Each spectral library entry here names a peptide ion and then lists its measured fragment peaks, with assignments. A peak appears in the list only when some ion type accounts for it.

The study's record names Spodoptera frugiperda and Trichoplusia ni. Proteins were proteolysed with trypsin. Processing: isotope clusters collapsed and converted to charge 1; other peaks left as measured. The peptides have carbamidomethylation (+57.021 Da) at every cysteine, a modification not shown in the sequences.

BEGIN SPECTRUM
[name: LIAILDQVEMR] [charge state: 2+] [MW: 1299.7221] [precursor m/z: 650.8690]
mass               RelativeIntensity  annotation
--------------------------------------------------------
157.133            0.225              int IA-CO
158.092            0.087              y1-NH3
175.119            0.260              y1
185.128            0.164              int IA
199.180            1.000              a2
200.139            0.046              int QV-CO
201.123            0.034              int LD-CO
227.175            0.704              b2
228.134            0.029              int QV
229.117            0.032              int LD
244.093            0.054              int DQ
289.132            0.029              y2-NH3
298.212            0.509              b3
306.159            0.240              y2
343.158            0.035              int DQV
357.178            0.069              int LDQ
383.301            0.056              a4
411.296            0.047              b4
435.201            0.063              y3
456.244            0.024              int LDQV
534.271            0.064              y4
644.318            0.046              y5-H2O
645.304            0.065              y5-NH3
662.327            0.396              y5
777.353            0.384              y6
873.416            0.022              y7-NH3
890.438            0.576              y7
1003.521           0.262              y8
1074.559           0.733              y9
1187.638           0.026              y10
END SPECTRUM
How sure: 0.99

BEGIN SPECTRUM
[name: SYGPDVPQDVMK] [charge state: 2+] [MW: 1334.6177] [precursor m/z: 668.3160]
mass               RelativeIntensity  annotation
--------------------------------------------------------
129.102            0.188              y1-H2O
130.086            0.093              y1-NH3
136.076            0.359              Imm-Y
147.113            0.198              y1
223.108            0.908              a2
251.101            0.189              b2
270.108            0.535              int GPD
278.153            0.098              y2
312.154            0.078              int PDV
341.145            0.250              int PQD
369.176            0.064              int GPDV
377.221            0.068              y3
440.213            0.298              int DVPQ
492.249            0.095              y4
571.254            0.084              int PQDVM
717.360            1.000              y6
816.429            0.129              y7
931.456            0.102              y8
1028.517           0.060              y9
1085.529           0.114              y10
END SPECTRUM
How sure: 0.99

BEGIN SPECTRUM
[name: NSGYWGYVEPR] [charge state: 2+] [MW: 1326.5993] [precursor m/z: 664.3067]
mass               RelativeIntensity  annotation
--------------------------------------------------------
136.076            0.616              Imm-Y
158.093            0.087              y1-NH3
159.092            0.355              Imm-W
174.087            0.226              a2
175.119            0.377              y1
184.072            0.148              b2-H2O
185.056            0.104              b2-NH3
199.108            0.190              int EP-CO
201.124            0.091              int VE-CO
202.082            0.874              b2
227.103            0.131              int EP
229.117            0.062              int VE
241.094            0.124              b3-H2O
242.077            0.086              b3-NH3
255.146            0.251              y2-NH3
259.104            0.442              b3
272.172            1.000              y2
401.214            0.079              y3
407.171            0.074              int GYW
500.284            0.131              y4
720.367            0.818              y6
889.425            0.053              y7-NH3
906.447            0.664              y7
1069.513           0.112              y8
1126.531           0.240              y9
END SPECTRUM
How sure: 0.99